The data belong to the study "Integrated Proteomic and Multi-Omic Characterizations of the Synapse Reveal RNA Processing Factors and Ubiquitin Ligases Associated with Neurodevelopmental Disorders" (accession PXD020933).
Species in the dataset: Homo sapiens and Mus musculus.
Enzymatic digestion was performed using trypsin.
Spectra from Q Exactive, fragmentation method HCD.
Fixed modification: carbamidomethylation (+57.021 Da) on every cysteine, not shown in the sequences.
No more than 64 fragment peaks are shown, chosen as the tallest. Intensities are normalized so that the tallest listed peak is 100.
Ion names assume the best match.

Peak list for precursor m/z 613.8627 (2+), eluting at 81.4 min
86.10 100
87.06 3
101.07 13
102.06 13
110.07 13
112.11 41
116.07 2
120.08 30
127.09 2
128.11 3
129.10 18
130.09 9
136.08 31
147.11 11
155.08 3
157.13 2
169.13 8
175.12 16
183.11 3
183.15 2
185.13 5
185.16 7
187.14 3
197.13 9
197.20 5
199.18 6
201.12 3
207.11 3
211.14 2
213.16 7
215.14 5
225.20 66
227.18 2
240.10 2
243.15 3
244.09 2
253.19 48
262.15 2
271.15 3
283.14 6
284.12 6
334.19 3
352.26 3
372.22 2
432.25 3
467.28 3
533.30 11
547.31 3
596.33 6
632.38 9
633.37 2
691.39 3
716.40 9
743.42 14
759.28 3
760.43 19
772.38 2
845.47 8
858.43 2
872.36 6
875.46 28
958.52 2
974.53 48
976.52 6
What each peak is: 175.12 y1, 262.15 y2, 432.25 y4, 533.30 y5, 632.38 y6, 760.43 y7, 875.46 y8, 974.53 y9, 253.19 b2, 352.26 b3, 467.28 b4, 858.43 y8-NH3, 112.11 a1, 225.20 a2, 183.11 int VT-H2O, 185.16 int LV-CO, 201.12 int VT, 213.16 int LV, 244.09 int DQ, 86.10 L/I immonium, 101.07 Q immonium
Proposed peptides:
  [Delta:H(2)C(2)]-ILVDQVTGISR, 80%
Precursor neutral mass: 1225.711 Da